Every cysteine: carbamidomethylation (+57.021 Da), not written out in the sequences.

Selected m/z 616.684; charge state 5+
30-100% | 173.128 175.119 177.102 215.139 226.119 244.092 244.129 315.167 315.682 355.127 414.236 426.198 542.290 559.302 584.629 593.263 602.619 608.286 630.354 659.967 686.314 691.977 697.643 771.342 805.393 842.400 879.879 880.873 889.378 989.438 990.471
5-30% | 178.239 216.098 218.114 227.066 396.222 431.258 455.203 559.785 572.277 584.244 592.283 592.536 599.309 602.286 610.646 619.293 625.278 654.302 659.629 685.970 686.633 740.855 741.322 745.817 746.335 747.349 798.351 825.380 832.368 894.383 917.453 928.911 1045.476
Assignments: 218.114 (y2 +AQ); 771.342 (y8); 745.817 (y14 2+); 659.629 (y19 3+); 697.643 (y20 3+ +N); 889.378 (y25 3+); 244.129 (b2 +KD); 315.167 (b3 +A); 414.236 (b4 +V); 542.290 (b5 +Q); 842.400 (b8 +QDG); 879.879 (y17-H2O 2+); 226.119 (b2-H2O); 396.222 (b4-H2O); 825.380 (b8-NH3); 216.098 (int GTG)
Leading candidate: KDAVQQDGFNSLNTAHTTENHGTGNHSAQ, very likely
PTMs: none | Molecular formula: C125H191N43O49 | Calculated mass: 3078.3776 Da | Bond coverage: 10 of 28 | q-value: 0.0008 | Protein: Serine/threonine-protein phosphatase 2B catalytic subunit beta isoform (Ppp3cb, P48453) | Residues: 497-525 | Taxon: Mus musculus | Measured neutral mass: 3078.384 Da

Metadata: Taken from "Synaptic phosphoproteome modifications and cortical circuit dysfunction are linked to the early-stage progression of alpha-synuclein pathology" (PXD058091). Sample source (organism): Mus musculus. Experimental condition: strain: C57; material: sensorimotor cortex homogenate; treatment: alpha-synuclein preformed fibrils; time: 3 months post-injection; extract: phosphopeptide enrichment (PolyMAC). Proteins were proteolysed with trypsin. Peptides were fragmented with HCD and the spectra were recorded on Orbitrap Fusion Lumos.